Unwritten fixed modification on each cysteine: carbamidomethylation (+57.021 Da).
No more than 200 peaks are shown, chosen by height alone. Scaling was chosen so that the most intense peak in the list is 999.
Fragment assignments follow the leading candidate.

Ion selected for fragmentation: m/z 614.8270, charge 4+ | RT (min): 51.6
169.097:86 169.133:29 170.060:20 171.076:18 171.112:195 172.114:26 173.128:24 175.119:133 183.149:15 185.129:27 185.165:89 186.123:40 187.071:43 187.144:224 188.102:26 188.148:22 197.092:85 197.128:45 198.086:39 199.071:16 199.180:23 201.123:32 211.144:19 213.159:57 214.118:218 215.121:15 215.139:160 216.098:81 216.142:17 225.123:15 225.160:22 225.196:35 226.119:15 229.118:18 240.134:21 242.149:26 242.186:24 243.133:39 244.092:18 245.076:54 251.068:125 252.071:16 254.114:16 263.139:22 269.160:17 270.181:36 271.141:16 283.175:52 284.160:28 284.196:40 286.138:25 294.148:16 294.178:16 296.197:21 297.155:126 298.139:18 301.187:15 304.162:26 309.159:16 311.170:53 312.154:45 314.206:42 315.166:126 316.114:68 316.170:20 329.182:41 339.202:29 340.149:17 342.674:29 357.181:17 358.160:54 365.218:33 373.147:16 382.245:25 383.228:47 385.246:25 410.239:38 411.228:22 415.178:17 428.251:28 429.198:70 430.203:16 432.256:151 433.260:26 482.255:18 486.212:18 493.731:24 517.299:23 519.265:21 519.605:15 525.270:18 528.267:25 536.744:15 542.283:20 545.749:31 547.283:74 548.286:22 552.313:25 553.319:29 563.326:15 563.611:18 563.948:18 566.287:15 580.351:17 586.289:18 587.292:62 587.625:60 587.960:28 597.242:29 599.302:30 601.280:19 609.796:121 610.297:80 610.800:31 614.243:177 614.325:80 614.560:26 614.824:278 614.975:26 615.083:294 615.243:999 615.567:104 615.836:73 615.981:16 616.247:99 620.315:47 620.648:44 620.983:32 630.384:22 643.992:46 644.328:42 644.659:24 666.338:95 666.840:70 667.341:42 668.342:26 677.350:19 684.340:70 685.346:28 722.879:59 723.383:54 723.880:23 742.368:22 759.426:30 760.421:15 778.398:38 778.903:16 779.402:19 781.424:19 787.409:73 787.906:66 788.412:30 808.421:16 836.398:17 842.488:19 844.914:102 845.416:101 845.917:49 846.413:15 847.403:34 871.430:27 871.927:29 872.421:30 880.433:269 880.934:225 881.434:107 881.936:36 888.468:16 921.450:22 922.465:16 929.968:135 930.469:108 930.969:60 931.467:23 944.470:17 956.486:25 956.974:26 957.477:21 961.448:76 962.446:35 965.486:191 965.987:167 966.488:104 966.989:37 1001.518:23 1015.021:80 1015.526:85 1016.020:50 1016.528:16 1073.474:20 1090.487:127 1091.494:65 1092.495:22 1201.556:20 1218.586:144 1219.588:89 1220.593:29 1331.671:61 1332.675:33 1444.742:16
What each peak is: no ion series assigned
Peptide candidates: not identified
Observed mass: 2455.279 Da

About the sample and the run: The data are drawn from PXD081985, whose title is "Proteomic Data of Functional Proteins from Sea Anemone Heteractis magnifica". The protease here was trypsin. Acquisition details: instrument Q Exactive, fragmentation HCD.